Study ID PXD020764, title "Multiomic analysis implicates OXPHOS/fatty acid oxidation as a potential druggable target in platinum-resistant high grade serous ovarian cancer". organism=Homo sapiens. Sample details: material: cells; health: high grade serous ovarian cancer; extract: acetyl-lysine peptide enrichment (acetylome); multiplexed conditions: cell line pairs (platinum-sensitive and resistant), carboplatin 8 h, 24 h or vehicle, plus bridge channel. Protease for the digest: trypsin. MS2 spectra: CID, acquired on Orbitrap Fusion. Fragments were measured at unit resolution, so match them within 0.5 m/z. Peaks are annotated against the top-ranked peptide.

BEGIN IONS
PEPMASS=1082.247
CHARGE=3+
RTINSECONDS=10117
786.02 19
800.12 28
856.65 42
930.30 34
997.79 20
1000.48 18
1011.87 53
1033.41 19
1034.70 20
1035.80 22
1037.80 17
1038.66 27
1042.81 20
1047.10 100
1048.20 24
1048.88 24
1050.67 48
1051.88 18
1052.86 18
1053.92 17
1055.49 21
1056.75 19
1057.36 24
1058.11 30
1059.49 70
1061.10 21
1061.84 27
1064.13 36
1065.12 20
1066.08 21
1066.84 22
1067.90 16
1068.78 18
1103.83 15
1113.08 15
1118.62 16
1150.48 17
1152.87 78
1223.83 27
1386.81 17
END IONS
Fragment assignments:
- 1152.87: y8
- 1223.83: y9 +A
- 1386.81: y10 +Y
- 800.12: b12^2
- 856.65: b13^2 +I
- 930.30: b14^2 +F
- 1011.87: b15^2 +Y
- 1047.10: b16^2 +A
Proposed peptides:
  (+229.16)-LLEQFVC(+57.02)AHTGIIFYAPYTGVC(+57.02)VK(+229.16) (very likely)
Formula: C146[13C]8H236N32[15N]2O38S2 | Matched intensity: 34% | Backbone bonds with an ion: 5 of 23 | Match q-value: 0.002 | Protein's organism: Homo sapiens